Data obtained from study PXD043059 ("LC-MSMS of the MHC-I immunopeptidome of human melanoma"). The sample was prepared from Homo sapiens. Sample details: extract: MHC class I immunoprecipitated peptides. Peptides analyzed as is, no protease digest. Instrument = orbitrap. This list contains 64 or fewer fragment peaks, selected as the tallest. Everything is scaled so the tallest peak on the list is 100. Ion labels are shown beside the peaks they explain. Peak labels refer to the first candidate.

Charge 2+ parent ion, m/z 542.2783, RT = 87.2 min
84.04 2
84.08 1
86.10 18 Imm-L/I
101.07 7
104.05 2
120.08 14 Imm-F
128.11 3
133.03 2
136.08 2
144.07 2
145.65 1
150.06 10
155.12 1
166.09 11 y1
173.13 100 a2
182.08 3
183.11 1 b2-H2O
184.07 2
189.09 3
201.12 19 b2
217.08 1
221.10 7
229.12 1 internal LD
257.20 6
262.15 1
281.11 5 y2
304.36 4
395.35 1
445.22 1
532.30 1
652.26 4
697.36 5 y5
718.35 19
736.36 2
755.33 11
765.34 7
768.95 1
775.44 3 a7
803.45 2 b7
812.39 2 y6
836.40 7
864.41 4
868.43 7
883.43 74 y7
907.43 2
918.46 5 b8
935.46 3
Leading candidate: TVADRFLDF
Confidence in the match: near certain, 98%
Theoretical neutral mass: 1082.5397 Da | Explained intensity: 67% | Cleavages seen: 5 of 8 | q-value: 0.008 | Measured neutral mass: 1082.542 Da